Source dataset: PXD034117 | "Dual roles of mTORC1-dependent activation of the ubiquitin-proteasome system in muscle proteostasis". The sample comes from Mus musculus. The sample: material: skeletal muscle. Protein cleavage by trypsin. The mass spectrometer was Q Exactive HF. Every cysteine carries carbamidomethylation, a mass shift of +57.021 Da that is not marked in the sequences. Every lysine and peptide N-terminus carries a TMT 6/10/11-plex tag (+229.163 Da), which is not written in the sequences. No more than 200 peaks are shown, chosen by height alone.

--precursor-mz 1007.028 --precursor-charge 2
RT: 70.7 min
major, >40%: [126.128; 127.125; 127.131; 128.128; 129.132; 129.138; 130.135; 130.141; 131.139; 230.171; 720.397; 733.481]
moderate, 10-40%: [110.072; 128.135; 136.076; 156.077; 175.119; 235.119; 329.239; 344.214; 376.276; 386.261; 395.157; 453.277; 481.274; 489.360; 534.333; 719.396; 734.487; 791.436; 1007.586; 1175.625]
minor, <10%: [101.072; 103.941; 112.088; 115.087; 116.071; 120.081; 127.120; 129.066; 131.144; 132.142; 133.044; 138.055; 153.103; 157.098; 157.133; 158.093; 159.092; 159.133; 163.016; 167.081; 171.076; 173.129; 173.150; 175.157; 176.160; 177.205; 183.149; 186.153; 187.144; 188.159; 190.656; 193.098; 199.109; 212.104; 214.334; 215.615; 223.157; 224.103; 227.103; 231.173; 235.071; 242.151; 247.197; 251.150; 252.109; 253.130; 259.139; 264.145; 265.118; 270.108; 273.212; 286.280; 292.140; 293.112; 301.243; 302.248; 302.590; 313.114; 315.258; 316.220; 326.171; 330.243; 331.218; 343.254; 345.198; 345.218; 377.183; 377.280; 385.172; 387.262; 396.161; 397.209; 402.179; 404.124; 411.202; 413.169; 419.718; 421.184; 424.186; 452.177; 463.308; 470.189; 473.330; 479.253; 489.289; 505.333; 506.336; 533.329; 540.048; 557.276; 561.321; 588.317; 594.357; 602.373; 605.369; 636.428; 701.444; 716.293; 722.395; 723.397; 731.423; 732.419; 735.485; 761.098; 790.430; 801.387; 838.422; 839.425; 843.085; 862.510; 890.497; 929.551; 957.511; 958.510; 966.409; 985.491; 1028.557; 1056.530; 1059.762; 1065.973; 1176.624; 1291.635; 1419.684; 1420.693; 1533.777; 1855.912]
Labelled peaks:
175.119  y1 +R
561.321  y4 +WVT
731.423  y6 +VA
957.511  y8 +PE
479.253  y8 2+
1028.557  y9 +A
1175.625  y10 +F
588.317  y10 2+
1419.684  y12 +ED
344.214  b1 +N
481.274  b2 +H
594.357  b3 +I
723.397  b4 +E
838.422  b5 +D
985.491  b6 +F
1056.530  b7 +A
158.093  y1-NH3
259.139  y2-NH3
316.220  a1
453.277  a2
326.171  int. PEV
397.209  int. APEV
110.072  H immonium
112.088  R-NH3 immonium
120.081  F immonium
159.092  W immonium
230.171  whole tag
126.128  tag reporter
127.120  tag reporter
127.125  tag reporter
127.131  tag reporter
128.128  tag reporter
128.135  tag reporter
129.132  tag reporter
129.138  tag reporter
130.135  tag reporter
130.141  tag reporter
131.139  tag reporter
131.144  tag reporter
132.142  tag reporter isotope
231.173  whole tag isotope
345.218  b1 isotope
839.425  b5 isotope
958.510  y8 isotope
1176.624  y10 isotope
1420.693  y12 isotope
Assignment: NHIEDFAPEVAWVTR 0.99
PTMs: only the fixed ones
Calculated monoisotopic mass: 2012.0319 Da
Intensity explained: 59%
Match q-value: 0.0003
Protein match: Bifunctional glutamate/proline--tRNA ligase (Eprs1, Q8CGC7)
Neutral mass: 2012.041 Da
Order not shown by the fragments: P8-E9, V10-A11, W12-T14